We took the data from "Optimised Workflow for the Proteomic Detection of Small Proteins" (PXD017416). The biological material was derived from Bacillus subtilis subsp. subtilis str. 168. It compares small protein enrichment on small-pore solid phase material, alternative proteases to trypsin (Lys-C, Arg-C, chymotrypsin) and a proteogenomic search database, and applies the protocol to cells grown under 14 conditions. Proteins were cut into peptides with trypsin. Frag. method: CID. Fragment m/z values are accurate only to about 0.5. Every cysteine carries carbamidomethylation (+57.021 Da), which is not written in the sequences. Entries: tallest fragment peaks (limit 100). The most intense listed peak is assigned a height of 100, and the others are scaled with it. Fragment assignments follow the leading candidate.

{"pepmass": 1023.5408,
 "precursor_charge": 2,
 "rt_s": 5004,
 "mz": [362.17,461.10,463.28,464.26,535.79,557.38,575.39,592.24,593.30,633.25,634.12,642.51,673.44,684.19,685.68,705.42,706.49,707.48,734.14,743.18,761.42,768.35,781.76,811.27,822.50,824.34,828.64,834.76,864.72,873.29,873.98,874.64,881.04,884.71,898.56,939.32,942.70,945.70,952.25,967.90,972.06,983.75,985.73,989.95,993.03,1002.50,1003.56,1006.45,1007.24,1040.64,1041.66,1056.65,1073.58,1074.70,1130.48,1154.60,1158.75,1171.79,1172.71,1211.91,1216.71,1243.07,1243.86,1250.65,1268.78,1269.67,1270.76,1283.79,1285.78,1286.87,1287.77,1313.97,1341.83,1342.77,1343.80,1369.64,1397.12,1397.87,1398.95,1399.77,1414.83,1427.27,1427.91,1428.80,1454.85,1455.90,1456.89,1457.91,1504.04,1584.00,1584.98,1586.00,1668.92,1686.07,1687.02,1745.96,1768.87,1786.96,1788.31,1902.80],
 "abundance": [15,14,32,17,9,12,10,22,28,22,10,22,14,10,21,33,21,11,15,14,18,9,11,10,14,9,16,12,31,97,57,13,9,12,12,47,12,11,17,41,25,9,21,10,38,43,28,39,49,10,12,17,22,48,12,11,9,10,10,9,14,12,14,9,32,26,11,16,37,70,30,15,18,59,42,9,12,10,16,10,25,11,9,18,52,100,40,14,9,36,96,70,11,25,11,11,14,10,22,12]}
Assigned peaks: 362.17: y3, 463.28: y4, 592.24: y5, 633.25: b6, 634.12: b6 isotope, 705.42: y6, 743.18: y13++, 761.42: b7, 873.29: y15++, 1056.65: y9-NH3, 1073.58: y9, 1268.78: y11-NH3, 1269.67: y11-NH3 isotope, 1285.78: y11, 1341.83: b12, 1454.85: b13, 1584.00: b14, 1768.87: b16-NH3
Plausible peptides:
* IGMPYAQPDRIVIETTNK | 99%
Share of listed intensity explained: 22%; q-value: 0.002; Measured neutral mass: 2045.067 Da